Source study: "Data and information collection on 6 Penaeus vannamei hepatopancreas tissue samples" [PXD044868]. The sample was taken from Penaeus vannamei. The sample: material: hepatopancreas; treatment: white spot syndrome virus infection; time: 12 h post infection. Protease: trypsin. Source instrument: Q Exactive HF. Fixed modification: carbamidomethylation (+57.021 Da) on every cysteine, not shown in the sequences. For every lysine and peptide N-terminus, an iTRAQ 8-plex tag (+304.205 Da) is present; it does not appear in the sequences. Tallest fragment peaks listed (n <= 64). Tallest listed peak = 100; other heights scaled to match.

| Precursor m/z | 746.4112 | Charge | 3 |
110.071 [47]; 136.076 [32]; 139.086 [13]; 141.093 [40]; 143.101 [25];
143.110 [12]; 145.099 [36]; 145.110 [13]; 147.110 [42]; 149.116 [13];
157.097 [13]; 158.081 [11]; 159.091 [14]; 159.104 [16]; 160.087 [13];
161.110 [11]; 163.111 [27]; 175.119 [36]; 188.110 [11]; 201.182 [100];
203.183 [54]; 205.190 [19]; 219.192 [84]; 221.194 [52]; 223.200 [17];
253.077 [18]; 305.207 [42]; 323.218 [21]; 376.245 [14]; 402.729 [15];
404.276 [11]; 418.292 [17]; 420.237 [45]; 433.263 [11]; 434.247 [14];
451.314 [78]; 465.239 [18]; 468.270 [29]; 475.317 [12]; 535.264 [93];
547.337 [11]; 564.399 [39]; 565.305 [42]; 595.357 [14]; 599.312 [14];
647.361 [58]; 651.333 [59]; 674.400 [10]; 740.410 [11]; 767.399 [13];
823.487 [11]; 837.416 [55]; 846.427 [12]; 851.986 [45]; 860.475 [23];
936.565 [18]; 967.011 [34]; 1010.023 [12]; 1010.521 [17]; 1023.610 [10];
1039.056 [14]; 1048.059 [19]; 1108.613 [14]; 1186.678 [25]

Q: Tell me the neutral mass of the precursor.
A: That works out to 2236.212 Da: (m/z − 1.00728) × 3.

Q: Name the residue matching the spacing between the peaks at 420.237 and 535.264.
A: Here the gap is 115.027, a match for aspartate (D) with its residue mass of 115.027.

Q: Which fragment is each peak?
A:
451.314: y1
564.399: y2
823.487: y5
936.565: y6
1108.613: y8
851.986: y13++
420.237: b1
535.264: b2
402.729: b4++
565.305: b7++
651.333: b9++
837.416: b13++
740.410: prec-H2O+++

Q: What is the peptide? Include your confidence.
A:
1. DDIRLPDGDLGSDIK | 99%

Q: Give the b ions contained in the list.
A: b1, b2, b4, b7, b9 and b13.

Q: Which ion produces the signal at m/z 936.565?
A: At m/z 936.565: y6, corresponding to the last 6 residues (LGSDIK), charge 1+.

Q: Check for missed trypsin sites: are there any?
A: 1 missed, following R4.

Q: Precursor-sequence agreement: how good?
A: Calculation gives m/z 746.4126, hence an error of -1.9 ppm.